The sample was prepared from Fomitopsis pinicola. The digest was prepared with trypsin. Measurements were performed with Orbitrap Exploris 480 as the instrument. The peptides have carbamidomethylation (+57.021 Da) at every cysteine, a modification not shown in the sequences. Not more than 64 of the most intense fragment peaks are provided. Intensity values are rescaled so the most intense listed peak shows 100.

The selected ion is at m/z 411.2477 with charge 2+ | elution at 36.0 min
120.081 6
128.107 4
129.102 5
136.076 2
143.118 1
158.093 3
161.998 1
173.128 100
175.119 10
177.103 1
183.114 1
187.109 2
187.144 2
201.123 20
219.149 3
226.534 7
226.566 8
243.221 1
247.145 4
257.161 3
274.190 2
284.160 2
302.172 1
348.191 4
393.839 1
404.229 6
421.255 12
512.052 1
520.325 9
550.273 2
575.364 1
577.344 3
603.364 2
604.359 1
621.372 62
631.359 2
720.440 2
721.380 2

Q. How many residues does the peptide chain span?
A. Peptide length = 7 residues.

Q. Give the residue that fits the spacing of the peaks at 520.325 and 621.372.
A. Here the gap is 101.047, a match for threonine (T) with its residue mass of 101.048.

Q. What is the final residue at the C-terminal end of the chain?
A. It is arginine (R).

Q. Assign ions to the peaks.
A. 173.128 (a2); 621.372 (y5); 201.123 (b2); 421.255 (y3); 175.119 (y1); 520.325 (y4); 404.229 (y3-NH3); 120.081 (imm(F)); 247.145 (internal VF); 348.191 (internal TVF); 257.161 (y2-NH3); 158.093 (y1-NH3); 219.149 (internal VF-CO); 284.160 (b3-H2O); 274.190 (y2); 720.440 (y6); 603.364 (y5-H2O); 183.114 (b2-H2O); 302.172 (b3)

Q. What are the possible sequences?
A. TVTVFVR (prob. 0.99)

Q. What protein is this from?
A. T-complex protein 1 subunit epsilon (DAEQUDRAFT_505123, A0A165T836, Daedalea quercina), residues 383 to 389 (other genes whose proteins hold it: 1).